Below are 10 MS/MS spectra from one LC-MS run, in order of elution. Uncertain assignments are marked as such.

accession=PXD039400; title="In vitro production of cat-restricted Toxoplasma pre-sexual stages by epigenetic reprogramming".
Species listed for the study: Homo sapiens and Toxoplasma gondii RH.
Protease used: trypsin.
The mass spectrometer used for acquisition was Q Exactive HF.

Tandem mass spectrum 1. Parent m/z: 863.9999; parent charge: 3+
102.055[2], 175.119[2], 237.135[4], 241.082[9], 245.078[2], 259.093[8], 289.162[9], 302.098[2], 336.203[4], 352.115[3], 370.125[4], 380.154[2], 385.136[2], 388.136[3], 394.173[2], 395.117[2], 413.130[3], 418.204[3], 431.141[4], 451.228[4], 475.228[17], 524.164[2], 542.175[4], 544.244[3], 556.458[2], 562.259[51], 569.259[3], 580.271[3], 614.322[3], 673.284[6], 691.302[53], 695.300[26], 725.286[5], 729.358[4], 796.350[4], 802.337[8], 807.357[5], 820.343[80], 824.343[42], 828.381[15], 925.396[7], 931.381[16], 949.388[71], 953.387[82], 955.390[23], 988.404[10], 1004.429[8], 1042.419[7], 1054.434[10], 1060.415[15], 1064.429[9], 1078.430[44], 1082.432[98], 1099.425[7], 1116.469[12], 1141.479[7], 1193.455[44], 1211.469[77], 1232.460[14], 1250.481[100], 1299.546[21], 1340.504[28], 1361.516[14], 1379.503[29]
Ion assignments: y1 +R (175.12), y3 +GG (289.16), y4 +E (418.20), y5 +G (475.23), y6 +S (562.26), y7 +E (691.30), y8 +E (820.34), y9 +E (949.39), y10 +E (1078.43), y11 +D (1193.46), y12 +G (1250.48), b2 +VH (237.14), b3 +V (336.20), b4 +D (451.23), b5 +E (580.27), b6 +D (695.30), b7 +E (824.34), b8 +E (953.39), b9 +E (1082.43), b10 +E (1211.47), b11 +E (1340.50), y6-H2O (544.24), y7-H2O (673.28), y8-H2O (802.34), y9-H2O (931.38), y10-H2O (1060.42), y12-H2O (1232.46), y13-H2O (1361.52), a7 (796.35), a8 (925.40), a9 (1054.43), int(EE-H2O) (241.08), int(DE) (245.08), int(EE) (259.09), int(EGD) (302.10), int(EEE-H2O) (370.13), int(EEE) (388.14), int(EEGD) (431.14), immonium E (102.06)
Peptide call: VHVDEDEEEEEGDEEEESGEGGR
Conf.: high, 99%
Also possible: -
Backbone bonds with an ion: 20 of 22 | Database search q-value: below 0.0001 | Taxon: Toxoplasma gondii | Order taken from the database: V1-H2

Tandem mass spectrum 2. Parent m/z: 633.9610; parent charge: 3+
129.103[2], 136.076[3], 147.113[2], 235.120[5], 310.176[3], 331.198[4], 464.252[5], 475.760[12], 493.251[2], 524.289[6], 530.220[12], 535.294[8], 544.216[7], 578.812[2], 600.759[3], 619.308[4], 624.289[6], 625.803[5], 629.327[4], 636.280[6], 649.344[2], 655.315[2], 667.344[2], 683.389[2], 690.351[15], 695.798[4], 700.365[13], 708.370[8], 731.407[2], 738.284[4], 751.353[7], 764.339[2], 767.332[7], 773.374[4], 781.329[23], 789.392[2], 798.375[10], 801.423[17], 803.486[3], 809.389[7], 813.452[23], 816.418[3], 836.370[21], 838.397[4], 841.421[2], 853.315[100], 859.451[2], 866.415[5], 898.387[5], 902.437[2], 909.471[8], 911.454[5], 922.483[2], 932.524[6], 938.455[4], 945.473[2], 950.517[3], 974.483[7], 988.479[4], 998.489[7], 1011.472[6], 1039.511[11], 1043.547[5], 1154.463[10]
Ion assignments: y1 +K (147.11), y2 +Y (310.18), y5 +FTA (629.33), y6 +A (700.37), y7 +L (813.45), y8 +H (950.52), y8++ (475.76), y9++ +P (524.29), b5 (738.28), b6 +D (853.32), b8++ +PH (544.22), b9++ +L (600.76), b10++ +A (636.28), y1-H2O (129.10), y4-H2O (464.25), int(EERD) (530.22), immonium Y (136.08)
Peptide call: YC(cam)EERDPHLAFTAYK
Conf.: high, 98%
Also possible: -
Backbone bonds with an ion: 8 of 14 | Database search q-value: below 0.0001 | Taxon: Toxoplasma gondii | Order taken from the database: Y1-R5, F11-A13

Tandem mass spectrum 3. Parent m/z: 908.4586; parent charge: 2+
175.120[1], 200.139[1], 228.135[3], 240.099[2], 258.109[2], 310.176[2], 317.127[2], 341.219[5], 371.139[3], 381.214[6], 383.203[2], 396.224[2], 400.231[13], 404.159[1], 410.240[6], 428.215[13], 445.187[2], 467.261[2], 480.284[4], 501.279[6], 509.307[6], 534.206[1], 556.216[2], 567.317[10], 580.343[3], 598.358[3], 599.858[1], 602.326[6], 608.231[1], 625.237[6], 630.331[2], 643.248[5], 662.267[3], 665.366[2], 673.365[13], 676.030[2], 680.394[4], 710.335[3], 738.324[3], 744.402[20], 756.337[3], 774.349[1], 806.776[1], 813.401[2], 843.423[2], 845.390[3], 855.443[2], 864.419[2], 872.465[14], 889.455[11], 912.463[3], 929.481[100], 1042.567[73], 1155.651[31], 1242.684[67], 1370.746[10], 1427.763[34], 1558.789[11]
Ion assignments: y1 +R (175.12), y4 +PAG (400.23), y5 +T (501.28), y6 +T (602.33), y7 +A (673.37), y8 +A (744.40), y9 +Q (872.47), y10 +G (929.48), y11 +L (1042.57), y12 +L (1155.65), y13 +S (1242.68), y14 +Q (1370.75), y15 +G (1427.76), b2 +EQ (258.11), b7 (774.35), y4-NH3 (383.20), y10-NH3 (912.46), b2-H2O (240.10), b3-H2O (371.14), b5-H2O (556.22), b6-H2O (643.25), b7-H2O (756.34), int(QMG) (317.13), int(MGQS) (404.16), int(QMGQ) (445.19)
Peptide call: EQMGQSLLGQAATTPAGR
Conf.: high, 99%
Also possible: -
Backbone bonds with an ion: 14 of 17 | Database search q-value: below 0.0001 | Taxon: Toxoplasma gondii | Order taken from the database: E1-Q2, P15-G17

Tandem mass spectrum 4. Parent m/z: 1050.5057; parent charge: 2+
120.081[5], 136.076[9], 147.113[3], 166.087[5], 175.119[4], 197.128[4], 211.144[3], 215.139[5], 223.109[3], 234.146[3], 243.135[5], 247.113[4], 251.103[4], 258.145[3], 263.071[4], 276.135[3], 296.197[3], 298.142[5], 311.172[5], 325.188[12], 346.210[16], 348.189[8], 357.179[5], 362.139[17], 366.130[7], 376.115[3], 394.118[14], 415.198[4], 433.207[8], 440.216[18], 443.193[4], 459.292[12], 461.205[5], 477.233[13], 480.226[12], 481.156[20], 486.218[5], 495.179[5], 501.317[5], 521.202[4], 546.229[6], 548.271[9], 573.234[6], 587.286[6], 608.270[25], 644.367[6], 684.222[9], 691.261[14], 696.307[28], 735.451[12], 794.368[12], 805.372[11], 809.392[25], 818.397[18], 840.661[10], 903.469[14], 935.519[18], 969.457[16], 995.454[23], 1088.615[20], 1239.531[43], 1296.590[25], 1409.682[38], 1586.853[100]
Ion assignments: y1 +K (147.11), y3 +AQ (346.21), y4 +I (459.29), y6 +YL (735.45), y8 +AE (935.52), b3 +(pyro)-QVS (298.14), b4 +Y (461.21), b6 +DD (691.26), y2-NH3 (258.15), b4-H2O (443.19), a4 (433.21), immonium F (120.08), immonium Y (136.08)
Peptide call: (pyro)-QVSYDDFQQAAEYLIAQK
Conf.: fairly high, 90%
Also possible: -
Backbone bonds with an ion: 8 of 17 | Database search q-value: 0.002 | Taxon: Toxoplasma gondii | Order taken from the database: Q1-S3, F7-A10, A11-E12, Y13-L14, A16-Q17

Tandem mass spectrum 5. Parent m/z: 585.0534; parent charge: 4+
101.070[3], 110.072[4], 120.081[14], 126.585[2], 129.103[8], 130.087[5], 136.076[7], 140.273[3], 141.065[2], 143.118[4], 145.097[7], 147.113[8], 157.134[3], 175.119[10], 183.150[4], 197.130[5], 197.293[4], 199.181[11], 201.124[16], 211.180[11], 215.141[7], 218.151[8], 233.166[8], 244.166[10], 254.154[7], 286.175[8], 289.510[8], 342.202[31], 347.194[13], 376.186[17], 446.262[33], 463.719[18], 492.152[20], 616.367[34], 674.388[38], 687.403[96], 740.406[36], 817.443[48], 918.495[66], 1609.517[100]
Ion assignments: y1 +K (147.11), y2 +A (218.15), y3 +E (347.19), y4 +V (446.26), y6 +AV (616.37), y7 +A (687.40), b3 +TAL (286.18), y1-H2O (129.10), y1-NH3 (130.09), y2-NH3 (201.12), a2 (145.10)
Peptide call: TALSDAASVASLMTTTEAAVVEAK
Conf.: fairly high, 90%
Also possible: -
Backbone bonds with an ion: 7 of 23 | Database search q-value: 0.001 | Taxon: Toxoplasma gondii | Order taken from the database: T1-L3, S4-E17, A19-V20

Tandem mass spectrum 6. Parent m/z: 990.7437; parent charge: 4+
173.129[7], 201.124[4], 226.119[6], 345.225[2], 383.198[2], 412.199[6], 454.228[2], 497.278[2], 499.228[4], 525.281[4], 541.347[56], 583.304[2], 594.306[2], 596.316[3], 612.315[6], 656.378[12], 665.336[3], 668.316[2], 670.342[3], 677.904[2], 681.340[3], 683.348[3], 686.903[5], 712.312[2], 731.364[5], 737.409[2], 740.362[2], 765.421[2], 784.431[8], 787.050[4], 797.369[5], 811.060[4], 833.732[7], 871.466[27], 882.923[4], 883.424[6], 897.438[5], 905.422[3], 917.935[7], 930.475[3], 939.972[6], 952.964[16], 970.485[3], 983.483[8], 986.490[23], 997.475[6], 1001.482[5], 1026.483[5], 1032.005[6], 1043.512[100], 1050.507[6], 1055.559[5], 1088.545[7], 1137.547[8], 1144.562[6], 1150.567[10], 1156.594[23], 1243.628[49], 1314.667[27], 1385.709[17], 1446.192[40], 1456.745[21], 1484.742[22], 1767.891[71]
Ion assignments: y3 +GLR (345.23), y5 +PV (541.35), y6 +D (656.38), y7 +Q (784.43), y8 +S (871.47), y9 +D (986.49), y10 +G (1043.51), y11 +I (1156.59), y12 +S (1243.63), y13 +A (1314.67), y14 +A (1385.71), y15 +A (1456.75), y18 +PDV (1767.89), y28++ (1446.19), y29+++ +V (997.48), b2 +SI (201.12), b6-H2O (681.34), a2 (173.13), int(PQ) (226.12), int(PQW) (412.20), int(PDVAA) (454.23), int(SPQW) (499.23), int(PQWL) (525.28), int(PQWLA) (596.32), int(PQWLAS) (683.35)
Peptide call: SISPQWLASVFGAHSLDC(cam)VHPDVAAASIGDSQDPVGLR
Conf.: fairly high, 90%
Also possible: -
Backbone bonds with an ion: 16 of 37 | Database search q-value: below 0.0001 | Taxon: Toxoplasma gondii | Order taken from the database: S1-I2, S3-S9, F11-H20, P21-V23, P34-V35, G36-R38

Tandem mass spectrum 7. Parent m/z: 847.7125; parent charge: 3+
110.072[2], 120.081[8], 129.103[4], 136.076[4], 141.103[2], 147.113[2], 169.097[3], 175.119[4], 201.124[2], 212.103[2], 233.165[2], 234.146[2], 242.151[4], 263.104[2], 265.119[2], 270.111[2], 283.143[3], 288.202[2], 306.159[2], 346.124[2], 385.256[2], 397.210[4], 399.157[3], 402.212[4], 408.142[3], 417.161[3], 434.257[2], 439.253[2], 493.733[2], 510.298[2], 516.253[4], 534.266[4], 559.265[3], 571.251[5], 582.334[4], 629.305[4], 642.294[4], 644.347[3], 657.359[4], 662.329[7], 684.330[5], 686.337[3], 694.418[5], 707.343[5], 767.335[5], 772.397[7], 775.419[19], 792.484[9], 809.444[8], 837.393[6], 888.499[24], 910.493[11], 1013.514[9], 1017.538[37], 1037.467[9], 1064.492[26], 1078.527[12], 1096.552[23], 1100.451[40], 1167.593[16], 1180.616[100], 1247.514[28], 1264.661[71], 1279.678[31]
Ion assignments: y1 +K (147.11), y3 +SY (397.21), y4 +L (510.30), y5 +F (657.36), y6 +D (772.40), y8 +YE (1064.49), b11 (1100.45), b12 +F (1247.51), y1-H2O (129.10), immonium H (110.07), immonium F (120.08), immonium Y (136.08)
Peptide call: DMM(ox)THGPVSGAFMVYEDFLSYK
Conf.: low, 60%
Also possible: DM(ox)MTHGPVSGAFMVYEDFLSYK (very low, 30%)
The site of the modification is ambiguous.
Taxon: Toxoplasma gondii

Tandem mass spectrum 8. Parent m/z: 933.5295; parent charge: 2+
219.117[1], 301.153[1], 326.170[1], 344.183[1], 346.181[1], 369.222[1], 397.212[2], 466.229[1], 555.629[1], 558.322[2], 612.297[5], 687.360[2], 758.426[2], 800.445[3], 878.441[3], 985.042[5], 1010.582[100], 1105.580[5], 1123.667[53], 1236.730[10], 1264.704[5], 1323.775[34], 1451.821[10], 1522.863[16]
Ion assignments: y4 (558.32), y5 +E (687.36), y6 +L (800.45), y8 +PI (1010.58), y9 +L (1123.67), y10 +I (1236.73), y11 +S (1323.78), y12 +Q (1451.82), y13 +A (1522.86), b3 +IET (344.18), b3-H2O (326.17), b4-H2O (397.21), b6-H2O (612.30), int(TAQ) (301.15)
Peptide call: IETAQSILPILEHFVR
Conf.: high, 99%
Also possible: -
Backbone bonds with an ion: 9 of 15 | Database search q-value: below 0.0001 | Taxon: Toxoplasma gondii | Order taken from the database: I1-T3, P9-I10, H13-R16

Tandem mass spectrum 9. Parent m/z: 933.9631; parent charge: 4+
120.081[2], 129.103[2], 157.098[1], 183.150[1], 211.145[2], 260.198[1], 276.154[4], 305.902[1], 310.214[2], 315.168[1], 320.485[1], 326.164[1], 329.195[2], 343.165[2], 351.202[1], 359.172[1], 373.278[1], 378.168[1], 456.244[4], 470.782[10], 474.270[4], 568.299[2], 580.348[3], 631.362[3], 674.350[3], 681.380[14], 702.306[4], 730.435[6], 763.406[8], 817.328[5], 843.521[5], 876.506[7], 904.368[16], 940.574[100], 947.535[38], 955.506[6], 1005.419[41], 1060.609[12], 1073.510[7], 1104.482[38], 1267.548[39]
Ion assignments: y2 +IK (260.20), y3 +L (373.28), y5 +EE (631.36), y6 +V (730.44), y7 +I (843.52), y8 +P (940.57), y8++ (470.78), b2 +GV (157.10), b4 +AD (343.17), b5 +L (456.24), a2 (129.10), a4 (315.17), int(PIV) (310.21), int(PIVEE) (568.30), int(PIVEEL) (681.38), immonium F (120.08)
Peptide call: GVADLSNC(cam)HM(ox)VVM(ox)DEADKLLSAEFQPIVEELIK
Conf.: fairly high, 90%
Also possible: -
Backbone bonds with an ion: 9 of 32 | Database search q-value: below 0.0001 | Taxon: Toxoplasma gondii | Order taken from the database: G1-V2, A3-D4, S6-Q25, I32-K33

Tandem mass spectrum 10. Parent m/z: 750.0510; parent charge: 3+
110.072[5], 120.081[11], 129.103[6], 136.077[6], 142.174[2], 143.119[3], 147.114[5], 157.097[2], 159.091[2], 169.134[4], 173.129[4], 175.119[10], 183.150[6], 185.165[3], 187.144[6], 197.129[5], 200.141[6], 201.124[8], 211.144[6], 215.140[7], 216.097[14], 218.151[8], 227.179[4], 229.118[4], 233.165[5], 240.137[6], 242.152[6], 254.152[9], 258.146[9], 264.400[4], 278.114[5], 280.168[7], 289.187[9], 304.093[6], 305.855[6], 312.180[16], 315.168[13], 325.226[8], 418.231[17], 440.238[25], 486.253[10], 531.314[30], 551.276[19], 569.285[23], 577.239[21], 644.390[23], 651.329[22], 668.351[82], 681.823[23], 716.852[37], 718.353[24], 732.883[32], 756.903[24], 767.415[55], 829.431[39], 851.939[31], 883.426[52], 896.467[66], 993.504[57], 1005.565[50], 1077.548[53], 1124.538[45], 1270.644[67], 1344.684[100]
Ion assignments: y1 +K (147.11), y2 +A (218.15), y3 +A (289.19), y4 +E (418.23), y5 +L (531.31), y12 (1344.68), b2 +VG (157.10), b3 +T (258.15), y2-H2O (200.14), y2-NH3 (201.12), b3-H2O (240.14), a2 (129.10), immonium H (110.07), immonium F (120.08)
Peptide call: VGTLIM(ox)C(cam)LHDVSDFLLEAAK
Conf.: fairly high, 90%
Also possible: -
Backbone bonds with an ion: 8 of 19 | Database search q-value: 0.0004 | Taxon: Homo sapiens | Order taken from the database: V1-G2, L4-L8, H9-L15